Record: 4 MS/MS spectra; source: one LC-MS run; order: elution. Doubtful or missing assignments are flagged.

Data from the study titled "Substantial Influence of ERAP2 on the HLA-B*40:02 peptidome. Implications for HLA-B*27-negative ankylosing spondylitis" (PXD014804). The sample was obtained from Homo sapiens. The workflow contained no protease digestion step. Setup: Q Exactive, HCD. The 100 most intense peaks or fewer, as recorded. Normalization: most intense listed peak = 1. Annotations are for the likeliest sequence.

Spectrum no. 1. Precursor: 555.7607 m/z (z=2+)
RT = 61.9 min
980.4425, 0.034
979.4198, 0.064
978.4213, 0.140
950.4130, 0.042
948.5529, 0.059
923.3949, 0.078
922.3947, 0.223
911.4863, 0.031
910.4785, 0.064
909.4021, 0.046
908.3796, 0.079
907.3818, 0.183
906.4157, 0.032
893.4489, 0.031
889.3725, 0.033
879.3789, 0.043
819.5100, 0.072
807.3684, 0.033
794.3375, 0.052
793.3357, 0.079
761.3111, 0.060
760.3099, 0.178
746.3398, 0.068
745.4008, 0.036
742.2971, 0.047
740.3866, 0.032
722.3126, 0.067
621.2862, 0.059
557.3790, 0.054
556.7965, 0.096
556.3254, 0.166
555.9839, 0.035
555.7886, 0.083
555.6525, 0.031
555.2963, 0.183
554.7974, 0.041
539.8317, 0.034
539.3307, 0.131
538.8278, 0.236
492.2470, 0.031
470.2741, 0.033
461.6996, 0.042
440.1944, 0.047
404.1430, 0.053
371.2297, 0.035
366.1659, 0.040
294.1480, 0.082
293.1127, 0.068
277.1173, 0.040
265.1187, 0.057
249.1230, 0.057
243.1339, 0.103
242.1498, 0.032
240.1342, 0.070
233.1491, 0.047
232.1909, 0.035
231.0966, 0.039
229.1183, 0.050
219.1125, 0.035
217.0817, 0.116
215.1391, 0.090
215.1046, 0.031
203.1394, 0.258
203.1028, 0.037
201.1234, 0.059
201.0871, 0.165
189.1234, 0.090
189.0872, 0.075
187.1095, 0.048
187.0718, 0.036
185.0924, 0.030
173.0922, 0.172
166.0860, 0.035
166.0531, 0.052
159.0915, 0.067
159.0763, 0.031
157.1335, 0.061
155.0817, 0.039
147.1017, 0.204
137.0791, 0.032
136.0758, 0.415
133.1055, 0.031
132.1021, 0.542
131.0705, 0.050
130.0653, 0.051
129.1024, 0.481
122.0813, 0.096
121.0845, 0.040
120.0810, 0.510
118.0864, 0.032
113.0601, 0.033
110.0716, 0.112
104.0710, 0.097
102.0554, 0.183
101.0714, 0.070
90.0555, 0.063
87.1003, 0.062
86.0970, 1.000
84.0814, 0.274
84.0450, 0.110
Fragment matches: y1+ 90.06, y2+ 189.12, b2+ 201.09, b4+ 492.25, b5+ 621.29, b6+ 807.37, b7+ 922.39, b7++ 461.70, a2+ 173.09, imm(E-H2O) 84.05, imm(K-NH3) 84.08, imm(E) 102.06, imm(Y) 136.08, imm(W) 159.09, imm(Y) iso1 137.08, b7+ iso1 923.39
Sequence: AEKYEWDVA (good)
Calculated monoisotopic mass: 1109.5029 Da
Cleavages seen: 6 of 8
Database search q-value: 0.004

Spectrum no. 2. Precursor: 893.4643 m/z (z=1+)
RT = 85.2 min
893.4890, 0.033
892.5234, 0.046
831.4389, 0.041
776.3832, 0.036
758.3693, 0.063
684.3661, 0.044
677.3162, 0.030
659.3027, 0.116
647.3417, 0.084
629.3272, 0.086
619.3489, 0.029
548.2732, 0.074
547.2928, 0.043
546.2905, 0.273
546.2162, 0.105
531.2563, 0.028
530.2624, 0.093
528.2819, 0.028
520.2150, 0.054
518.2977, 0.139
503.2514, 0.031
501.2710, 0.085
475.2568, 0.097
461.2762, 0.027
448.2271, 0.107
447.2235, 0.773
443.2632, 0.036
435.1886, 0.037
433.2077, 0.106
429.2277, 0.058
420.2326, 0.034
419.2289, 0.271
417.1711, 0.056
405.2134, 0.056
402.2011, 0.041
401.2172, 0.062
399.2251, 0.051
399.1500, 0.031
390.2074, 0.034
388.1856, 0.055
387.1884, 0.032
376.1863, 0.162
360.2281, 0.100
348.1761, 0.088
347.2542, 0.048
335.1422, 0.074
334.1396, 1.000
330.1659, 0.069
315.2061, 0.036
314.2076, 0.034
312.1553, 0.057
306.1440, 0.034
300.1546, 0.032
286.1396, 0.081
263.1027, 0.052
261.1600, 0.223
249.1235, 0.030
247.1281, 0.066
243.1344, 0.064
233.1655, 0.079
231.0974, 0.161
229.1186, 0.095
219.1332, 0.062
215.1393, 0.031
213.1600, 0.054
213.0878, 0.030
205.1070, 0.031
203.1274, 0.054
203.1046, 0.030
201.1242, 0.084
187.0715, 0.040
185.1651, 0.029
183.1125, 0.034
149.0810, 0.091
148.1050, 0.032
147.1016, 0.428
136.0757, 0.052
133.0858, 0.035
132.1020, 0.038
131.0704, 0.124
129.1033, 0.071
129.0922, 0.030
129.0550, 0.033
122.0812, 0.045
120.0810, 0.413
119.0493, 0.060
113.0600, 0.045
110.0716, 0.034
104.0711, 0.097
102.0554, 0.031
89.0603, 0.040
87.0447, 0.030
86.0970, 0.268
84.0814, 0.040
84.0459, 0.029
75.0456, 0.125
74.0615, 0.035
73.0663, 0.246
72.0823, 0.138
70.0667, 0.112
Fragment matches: y2+ 247.13, y3+ 348.18, b2+ 187.07, b3+ 334.14, b4+ 447.22, b5+ 546.29, b6+ 647.34, b7+ 776.38, y2-H2O+ 229.12, y3-H2O+ 330.17, b5-H2O+ 528.28, b6-H2O+ 629.33, b7-H2O+ 758.37, a3+ 306.14, a4+ 419.23, a5+ 518.30, a6+ 619.35, internal LVT 314.21, internal FLV 360.23, internal DFL 376.19, internal FLVT 461.28, internal DFLV 475.26, imm(V) 72.08, imm(L/I) 86.10, imm(E) 102.06, imm(F) 120.08, b3+ iso1 335.14, a4+ iso1 420.23, b4+ iso1 448.23, b5+ iso1 547.29
Sequence: ADFLVTEV (good)
Calculated monoisotopic mass: 892.4542 Da
Cleavages seen: 6 of 7
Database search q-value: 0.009

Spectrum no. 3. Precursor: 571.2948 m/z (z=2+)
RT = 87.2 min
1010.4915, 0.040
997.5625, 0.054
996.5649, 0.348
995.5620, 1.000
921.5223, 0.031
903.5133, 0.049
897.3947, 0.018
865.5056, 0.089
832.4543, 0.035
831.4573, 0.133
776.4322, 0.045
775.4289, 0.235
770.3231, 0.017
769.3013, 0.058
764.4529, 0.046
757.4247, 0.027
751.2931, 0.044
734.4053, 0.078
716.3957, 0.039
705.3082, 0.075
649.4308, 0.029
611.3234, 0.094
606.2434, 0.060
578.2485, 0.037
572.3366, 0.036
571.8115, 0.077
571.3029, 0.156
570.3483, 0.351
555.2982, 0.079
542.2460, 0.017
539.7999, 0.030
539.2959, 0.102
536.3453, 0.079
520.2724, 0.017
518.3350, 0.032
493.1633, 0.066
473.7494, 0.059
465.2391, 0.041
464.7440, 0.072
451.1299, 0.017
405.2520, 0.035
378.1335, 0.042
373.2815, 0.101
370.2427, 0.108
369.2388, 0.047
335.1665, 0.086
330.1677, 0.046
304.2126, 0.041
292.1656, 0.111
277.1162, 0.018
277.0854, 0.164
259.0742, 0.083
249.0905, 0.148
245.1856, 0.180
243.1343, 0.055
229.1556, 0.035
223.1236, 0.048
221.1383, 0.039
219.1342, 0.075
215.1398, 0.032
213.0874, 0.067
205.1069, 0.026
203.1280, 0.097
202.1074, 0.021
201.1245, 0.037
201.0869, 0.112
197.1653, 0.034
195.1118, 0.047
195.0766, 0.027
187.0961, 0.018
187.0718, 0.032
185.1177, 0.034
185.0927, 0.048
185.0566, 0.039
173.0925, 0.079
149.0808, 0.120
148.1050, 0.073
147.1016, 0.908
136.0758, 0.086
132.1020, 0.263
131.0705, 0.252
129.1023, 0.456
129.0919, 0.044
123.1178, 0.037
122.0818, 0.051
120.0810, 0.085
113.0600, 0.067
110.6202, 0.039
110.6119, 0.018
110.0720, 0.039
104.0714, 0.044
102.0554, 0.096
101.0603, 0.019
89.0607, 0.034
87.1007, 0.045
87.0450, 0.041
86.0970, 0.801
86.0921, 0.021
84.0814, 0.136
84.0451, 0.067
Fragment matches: y1+ 132.10, y2+ 245.19, y3+ 373.28, y4+ 536.35, y5+ 649.43, y6+ 764.45, y7+ 865.51, b2+ 277.09, b3+ 378.13, b4+ 493.16, b5+ 606.24, b6+ 769.30, b7+ 897.39, b8+ 1010.49, y4-H2O+ 518.34, b2-CH4SO+ 213.09, b2-H2O+ 259.07, b5-CH4SO+ 542.25, b6-CH4SO+ 705.31, b6-H2O+ 751.29, a2+ 249.09, a5+ 578.25, parent-CH4SO++ 539.30, internal TDL 330.17, internal LYK 405.25, imm(E-H2O) 84.05, imm(K-NH3) 84.08, imm(L/I) 86.10, imm(E) 102.06, imm(Y) 136.08, imm(L/I) iso1 87.10, parent-CH4SO++ iso1 539.80
Sequence: M[Oxidation]ETDLYKLL (firm)
Calculated monoisotopic mass: 1140.5737 Da
Cleavages seen: 7 of 8
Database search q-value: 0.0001

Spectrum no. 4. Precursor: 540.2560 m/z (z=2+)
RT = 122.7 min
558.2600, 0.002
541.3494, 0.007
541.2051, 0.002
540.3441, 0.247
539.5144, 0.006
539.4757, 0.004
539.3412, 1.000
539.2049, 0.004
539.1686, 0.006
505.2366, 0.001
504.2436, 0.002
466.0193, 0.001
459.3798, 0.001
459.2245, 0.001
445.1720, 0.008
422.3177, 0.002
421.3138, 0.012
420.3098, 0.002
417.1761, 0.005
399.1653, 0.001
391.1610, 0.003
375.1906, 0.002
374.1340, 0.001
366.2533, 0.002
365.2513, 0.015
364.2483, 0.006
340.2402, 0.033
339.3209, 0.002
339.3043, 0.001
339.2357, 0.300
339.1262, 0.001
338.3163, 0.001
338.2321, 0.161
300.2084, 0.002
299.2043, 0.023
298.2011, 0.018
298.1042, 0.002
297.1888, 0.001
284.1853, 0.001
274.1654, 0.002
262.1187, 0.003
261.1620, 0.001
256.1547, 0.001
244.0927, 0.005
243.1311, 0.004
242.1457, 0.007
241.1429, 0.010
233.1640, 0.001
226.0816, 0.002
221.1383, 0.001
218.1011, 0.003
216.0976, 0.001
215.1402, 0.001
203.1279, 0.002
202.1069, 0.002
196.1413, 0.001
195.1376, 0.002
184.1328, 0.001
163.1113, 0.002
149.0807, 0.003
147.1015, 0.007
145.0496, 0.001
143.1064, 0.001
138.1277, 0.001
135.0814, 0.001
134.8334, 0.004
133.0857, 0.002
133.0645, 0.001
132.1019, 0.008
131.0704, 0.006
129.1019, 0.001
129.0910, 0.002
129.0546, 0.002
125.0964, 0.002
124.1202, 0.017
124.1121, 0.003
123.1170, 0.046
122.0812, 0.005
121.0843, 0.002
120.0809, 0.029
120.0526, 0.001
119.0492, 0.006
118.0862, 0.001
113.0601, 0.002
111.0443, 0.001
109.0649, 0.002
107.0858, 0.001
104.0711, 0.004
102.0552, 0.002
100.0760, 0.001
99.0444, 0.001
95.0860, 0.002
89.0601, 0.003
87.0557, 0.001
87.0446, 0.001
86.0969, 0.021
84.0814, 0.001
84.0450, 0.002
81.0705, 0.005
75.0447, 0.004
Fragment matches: y1+ 132.10, y3+ 375.19, b3+ 298.10, b4+ 445.17, b5+ 558.26, y2-H2O+ 243.13, y4-H2O+ 504.24, y4-NH3+ 505.24, a1+ 84.05, a4+ 417.18, imm(L/I) 86.10, imm(N) 87.06, imm(E) 102.06, imm(F) 120.08, imm(F) iso1 121.08
Sequence: [Gln->pyro-Glu]-QDAFLFNEL (speculative)